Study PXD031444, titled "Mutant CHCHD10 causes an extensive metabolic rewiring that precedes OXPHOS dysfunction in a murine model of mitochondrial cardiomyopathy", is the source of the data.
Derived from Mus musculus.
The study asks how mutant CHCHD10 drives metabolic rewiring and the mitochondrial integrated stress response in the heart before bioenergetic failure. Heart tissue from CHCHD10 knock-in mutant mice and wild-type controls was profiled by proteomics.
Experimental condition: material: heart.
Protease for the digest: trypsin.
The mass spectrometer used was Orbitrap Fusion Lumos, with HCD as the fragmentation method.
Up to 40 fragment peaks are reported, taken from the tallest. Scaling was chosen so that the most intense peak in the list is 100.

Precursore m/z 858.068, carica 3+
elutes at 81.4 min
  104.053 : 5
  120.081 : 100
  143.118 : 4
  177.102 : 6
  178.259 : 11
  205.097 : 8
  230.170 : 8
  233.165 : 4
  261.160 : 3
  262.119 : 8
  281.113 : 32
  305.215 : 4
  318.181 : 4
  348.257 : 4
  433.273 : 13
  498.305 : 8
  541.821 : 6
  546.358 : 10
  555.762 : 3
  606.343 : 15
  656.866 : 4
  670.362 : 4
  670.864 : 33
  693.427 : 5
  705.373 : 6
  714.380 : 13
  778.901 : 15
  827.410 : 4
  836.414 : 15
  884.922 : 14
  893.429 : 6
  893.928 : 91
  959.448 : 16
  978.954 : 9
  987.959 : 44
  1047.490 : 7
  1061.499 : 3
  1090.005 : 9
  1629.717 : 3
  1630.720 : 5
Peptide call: (tmtpro)-K(tmtpro)EESEESEDDMGFGLFD 99%
Mods: a TMTpro tag on the N-terminus and a TMTpro tag on K1
Molecular formula: C98[13C]14H168N20[15N]4O42S
Explained intensity: 84%
From protein: Large ribosomal subunit protein P1 (Rplp1, P47955)
Order not fixed by the main ion series: K1-E3, F16-D17
Peak annotations:
  104.053 : 5 "imm(M)"
  120.081 : 100 "imm(F)"
  143.118 : 4 "n/a"
  177.102 : 6 "internal-GF-CO"
  178.259 : 11 "n/a"
  205.097 : 8 "internal-GF"
  230.170 : 8 "n/a"
  233.165 : 4 "internal-LF-CO"
  261.160 : 3 "internal-LF"
  262.119 : 8 "internal-GFG"
  281.113 : 32 "y2"
  305.215 : 4 "tag ion"
  318.181 : 4 "internal-FGL"
  348.257 : 4 "n/a"
  433.273 : 13 "n/a"
  498.305 : 8 "b3(2+)"
  541.821 : 6 "b4(2+)"
  546.358 : 10 "n/a"
  555.762 : 3 "n/a"
  606.343 : 15 "b5(2+)"
  656.866 : 4 "n/a"
  670.362 : 4 "n/a"
  670.864 : 33 "b6(2+)"
  693.427 : 5 "n/a"
  705.373 : 6 "b7-H2O(2+)"
  714.380 : 13 "b7(2+)"
  778.901 : 15 "b8(2+)"
  827.410 : 4 "b9-H2O(2+)"
  836.414 : 15 "b9(2+)"
  884.922 : 14 "b10-H2O(2+)"
  893.429 : 6 "n/a"
  893.928 : 91 "b10(2+)"
  959.448 : 16 "b11(2+)"
  978.954 : 9 "b12-H2O(2+)"
  987.959 : 44 "b12(2+)"
  1047.490 : 7 "n/a"
  1061.499 : 3 "b13(2+)"
  1090.005 : 9 "b14(2+)"
  1629.717 : 3 "n/a"
  1630.720 : 5 "n/a"